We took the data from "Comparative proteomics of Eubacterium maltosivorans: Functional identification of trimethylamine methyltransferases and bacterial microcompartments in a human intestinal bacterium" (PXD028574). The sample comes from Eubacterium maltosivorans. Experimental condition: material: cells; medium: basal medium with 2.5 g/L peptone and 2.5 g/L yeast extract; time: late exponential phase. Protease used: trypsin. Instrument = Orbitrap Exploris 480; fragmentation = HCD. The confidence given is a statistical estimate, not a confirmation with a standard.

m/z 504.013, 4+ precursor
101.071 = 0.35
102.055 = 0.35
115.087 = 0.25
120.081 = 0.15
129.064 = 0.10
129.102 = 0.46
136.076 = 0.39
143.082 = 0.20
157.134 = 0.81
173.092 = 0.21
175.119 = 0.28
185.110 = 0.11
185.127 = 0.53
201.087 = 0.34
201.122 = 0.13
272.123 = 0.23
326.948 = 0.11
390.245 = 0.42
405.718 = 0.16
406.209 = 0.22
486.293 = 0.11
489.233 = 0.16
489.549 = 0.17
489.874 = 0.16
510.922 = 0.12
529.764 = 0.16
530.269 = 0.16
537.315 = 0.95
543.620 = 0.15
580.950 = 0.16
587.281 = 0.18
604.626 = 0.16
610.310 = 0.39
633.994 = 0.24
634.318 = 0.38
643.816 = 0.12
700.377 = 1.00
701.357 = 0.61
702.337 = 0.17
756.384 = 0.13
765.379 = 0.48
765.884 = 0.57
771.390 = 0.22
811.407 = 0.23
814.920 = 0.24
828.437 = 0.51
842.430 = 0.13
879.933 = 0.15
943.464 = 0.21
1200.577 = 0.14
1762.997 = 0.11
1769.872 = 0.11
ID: LAAEVKDLDTEQYFSKR
Certainty: firm, 99%
Modified residues: none | Chemical formula: C89H141N23O30 | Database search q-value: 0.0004 | Protein: 3-oxoacyl-[acyl-carrier-protein] synthase 2 (fabF, A0A4P9C408) | Position in protein: 48-64 | Protein's organism: Eubacterium maltosivorans
Annotation: 175.119 [y1+]; 390.245 [y3+]; 537.315 [y4+]; 700.377 [y5+]; 828.437 [y6+]; 529.764 [y8++]; 587.281 [y9++]; 643.816 [y10++]; 765.379 [y12++]; 814.920 [y13++]; 543.620 [y13+++]; 610.310 [y15+++]; 633.994 [y16+++]; 185.127 [b2+]; 811.407 [y6-NH3+]; 405.718 [y6-H2O++]; 406.209 [y6-NH3++]; 756.384 [y12-H2O++]; 157.134 [a2+]; 115.087 [int AA-CO]; 143.082 [int AA]; 173.092 [int AE-CO]; 201.087 [int AE]; 272.123 [int AAE]; 101.071 [imm(Q)]; 102.055 [imm(E)]; 120.081 [imm(F)]; 136.076 [imm(Y)]; 530.269 [y8++ isotope]; 765.884 [y12++ isotope]